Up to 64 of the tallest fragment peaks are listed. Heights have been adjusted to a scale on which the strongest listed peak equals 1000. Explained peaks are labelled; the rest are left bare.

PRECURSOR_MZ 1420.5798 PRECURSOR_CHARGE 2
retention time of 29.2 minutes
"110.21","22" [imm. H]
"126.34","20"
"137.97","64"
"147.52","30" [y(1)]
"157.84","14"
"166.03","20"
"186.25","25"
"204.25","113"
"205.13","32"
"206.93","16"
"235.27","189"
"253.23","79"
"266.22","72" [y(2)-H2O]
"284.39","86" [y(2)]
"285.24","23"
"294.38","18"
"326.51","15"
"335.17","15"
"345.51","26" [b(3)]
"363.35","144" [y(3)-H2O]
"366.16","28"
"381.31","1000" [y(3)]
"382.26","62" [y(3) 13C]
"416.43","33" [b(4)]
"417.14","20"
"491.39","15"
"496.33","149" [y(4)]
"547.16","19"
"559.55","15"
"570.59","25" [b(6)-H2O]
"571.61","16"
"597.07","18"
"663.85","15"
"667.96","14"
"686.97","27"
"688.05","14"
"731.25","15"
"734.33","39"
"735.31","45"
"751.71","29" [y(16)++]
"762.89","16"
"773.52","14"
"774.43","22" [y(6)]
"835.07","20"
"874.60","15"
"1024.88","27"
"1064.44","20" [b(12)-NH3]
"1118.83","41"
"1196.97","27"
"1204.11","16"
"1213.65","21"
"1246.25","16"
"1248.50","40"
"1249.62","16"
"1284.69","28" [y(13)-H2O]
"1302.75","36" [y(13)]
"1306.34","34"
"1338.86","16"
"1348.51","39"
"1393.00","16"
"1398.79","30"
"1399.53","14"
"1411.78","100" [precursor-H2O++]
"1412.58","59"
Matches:
- TENAGDQHGGGGGGGSGAAGGGGGENYDDPHK [probable]
Calculated monoisotopic mass: 2839.1414 Da | Precursor mass error: +1.3 ppm | Matched intensity: 57% | Backbone bonds with an ion: 9 of 31 | Protein match: Heterogeneous nuclear ribonucleoprotein L (Hnrnpl, Q8R081) | Position in protein: 63-94 | Species: Mus musculus | Observed mass: 2839.145 Da

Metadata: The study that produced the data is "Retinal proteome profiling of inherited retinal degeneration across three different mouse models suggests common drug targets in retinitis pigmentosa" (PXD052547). Source organism: Mus musculus. Conditions of this sample: material: retina; genotype: RhoP23H/WT heterozygous; health: retinitis pigmentosa model (autosomal dominant). The protease here was trypsin. Spectra were acquired by HCD fragmentation; the instrument was Orbitrap Fusion Lumos. Fragments were measured at unit resolution, so match them within 0.5 m/z.